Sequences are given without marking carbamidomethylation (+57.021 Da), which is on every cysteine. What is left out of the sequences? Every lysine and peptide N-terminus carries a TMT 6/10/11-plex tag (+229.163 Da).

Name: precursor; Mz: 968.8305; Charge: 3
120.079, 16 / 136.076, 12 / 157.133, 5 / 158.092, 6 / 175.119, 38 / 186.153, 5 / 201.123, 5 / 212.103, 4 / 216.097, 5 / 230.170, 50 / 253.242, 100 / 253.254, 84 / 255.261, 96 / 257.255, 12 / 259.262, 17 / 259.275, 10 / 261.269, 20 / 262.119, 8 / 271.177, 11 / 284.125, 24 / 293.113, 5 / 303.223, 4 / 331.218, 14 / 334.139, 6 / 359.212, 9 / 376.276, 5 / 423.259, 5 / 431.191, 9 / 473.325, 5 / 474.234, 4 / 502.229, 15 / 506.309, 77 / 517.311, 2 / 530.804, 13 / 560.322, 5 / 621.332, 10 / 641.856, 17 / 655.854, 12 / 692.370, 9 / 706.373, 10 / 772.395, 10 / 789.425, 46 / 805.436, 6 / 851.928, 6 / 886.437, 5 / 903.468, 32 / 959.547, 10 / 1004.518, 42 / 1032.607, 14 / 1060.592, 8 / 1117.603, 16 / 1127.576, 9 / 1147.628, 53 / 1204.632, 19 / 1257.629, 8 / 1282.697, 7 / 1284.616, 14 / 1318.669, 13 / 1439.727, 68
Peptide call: unidentified

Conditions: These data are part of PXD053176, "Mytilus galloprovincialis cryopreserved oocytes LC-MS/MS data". Taxonomy: Mytilus galloprovincialis. Recorded for this sample: material: oocytes; multiplexed conditions: seawater control, DMSO 1.5 M, ethylene glycol 1.5 M, each cryoprotectant with flash freezing or monitored slow freezing; fraction: 4. Digestion protease: trypsin. Run on LTQ Orbitrap Elite.